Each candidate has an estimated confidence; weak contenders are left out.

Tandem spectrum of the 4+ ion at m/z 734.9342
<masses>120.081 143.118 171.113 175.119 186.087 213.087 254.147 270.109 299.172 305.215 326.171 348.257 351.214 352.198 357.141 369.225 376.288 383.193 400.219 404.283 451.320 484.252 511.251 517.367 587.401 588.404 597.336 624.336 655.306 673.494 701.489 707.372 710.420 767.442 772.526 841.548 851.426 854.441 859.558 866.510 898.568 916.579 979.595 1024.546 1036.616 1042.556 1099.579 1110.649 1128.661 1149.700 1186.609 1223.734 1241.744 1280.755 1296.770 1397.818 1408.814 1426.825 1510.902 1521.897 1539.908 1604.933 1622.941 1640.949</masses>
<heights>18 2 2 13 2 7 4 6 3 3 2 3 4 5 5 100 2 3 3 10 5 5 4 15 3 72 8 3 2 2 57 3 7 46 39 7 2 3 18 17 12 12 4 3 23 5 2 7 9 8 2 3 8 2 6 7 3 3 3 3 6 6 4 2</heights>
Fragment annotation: 175.119 [y1], 369.225 [y3], 484.252 [y4], 597.336 [y5], 299.172 [y5^2], 710.420 [y6], 767.442 [y7], 866.510 [y8], 979.595 [y9], 1036.616 [y10], 1149.700 [y11], 1296.770 [y12], 1397.818 [y13], 1510.902 [y14], 404.283 [b1], 517.367 [b2], 588.404 [b3], 701.489 [b4], 772.526 [b5], 859.558 [b6], 916.579 [b7], 1128.661 [b9], 1241.744 [b10], 1426.825 [b12], 1539.908 [b13], 1640.949 [b14], 351.214 [y3-18], 352.198 [y3-17], 841.548 [b6-18], 898.568 [b7-18], 1110.649 [b9-18], 1223.734 [b10-18], 1280.755 [b11-18], 1408.814 [b12-18], 1521.897 [b13-18], 1622.941 [b14-18], 376.288 [a1], 673.494 [a4], 143.118 [int LG-28], 171.113 [int LG], 186.087 [int GQ], 213.087 [int PD], 270.109 [int GPD], 326.171 [int PDL], 357.141 [int SGPD], 383.193 [int GPDL], 400.219 [int GQLT], 511.251 [int PDLGQ], 624.336 [int PDLGQL], 120.081 [immonium F], 305.215 [cleaved tag]
Proposed peptide: [+304.2071]-VLALASGPDLGQLTFLGLVGIIDPPR
Confidence in the match: secure
PTMs: a TMTpro tag on the N-terminus
Calculated mass: 2935.7071 Da
From protein: Calcium-transporting ATPase (Atp2c1, A0A8I6G9F5)
Precursor neutral mass: 2935.708 Da

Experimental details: The biological source of the sample is Rattus norvegicus. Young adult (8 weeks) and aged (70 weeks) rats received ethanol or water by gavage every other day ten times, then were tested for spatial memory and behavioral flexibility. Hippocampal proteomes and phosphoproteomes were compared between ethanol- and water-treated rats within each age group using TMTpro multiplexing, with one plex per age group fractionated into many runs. Recorded for this sample: material: hippocampus; time: young adult (8 weeks old at start); tmt mix: ethanol gavage and water gavage rats; fraction: 2. Peptides were produced with trypsin as the protease. Recorded on Q Exactive HF.